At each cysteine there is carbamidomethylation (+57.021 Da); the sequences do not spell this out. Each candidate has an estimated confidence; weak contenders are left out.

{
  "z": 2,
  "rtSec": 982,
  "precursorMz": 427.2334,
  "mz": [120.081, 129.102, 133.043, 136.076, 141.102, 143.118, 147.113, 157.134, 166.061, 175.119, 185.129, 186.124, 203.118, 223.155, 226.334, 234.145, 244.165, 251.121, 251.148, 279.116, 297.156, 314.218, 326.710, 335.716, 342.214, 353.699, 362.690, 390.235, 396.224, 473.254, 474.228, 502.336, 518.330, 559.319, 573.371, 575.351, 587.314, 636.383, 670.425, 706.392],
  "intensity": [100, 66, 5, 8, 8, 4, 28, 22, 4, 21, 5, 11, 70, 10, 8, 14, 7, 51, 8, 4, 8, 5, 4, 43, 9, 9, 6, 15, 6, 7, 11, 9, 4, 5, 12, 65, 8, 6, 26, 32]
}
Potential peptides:
1) FMGKGVSK	99%
Modifications: none
Formula: C38H64N10O10S
Error: -0.6 ppm
Matched intensity: 55%
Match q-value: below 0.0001
Stretches of unproven order: G5-V6
Fragment matches: {"120.08": "immonium F", "129.10": "y1-H2O", "147.11": "y1", "186.12": "int GK", "234.15": "y2", "251.12": "a2", "279.12": "b2", "342.21": "int GKGV", "353.70": "y7^2", "390.24": "y4", "518.33": "y5", "575.35": "y6", "706.39": "y7"}

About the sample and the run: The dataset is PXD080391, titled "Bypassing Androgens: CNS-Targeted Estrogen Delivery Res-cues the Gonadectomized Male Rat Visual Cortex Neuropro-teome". organism=Rattus norvegicus. Sample conditions: strain: Brown Norway; material: visual cortex. Protease used: trypsin. The instrument in this experiment was Orbitrap Exploris 480.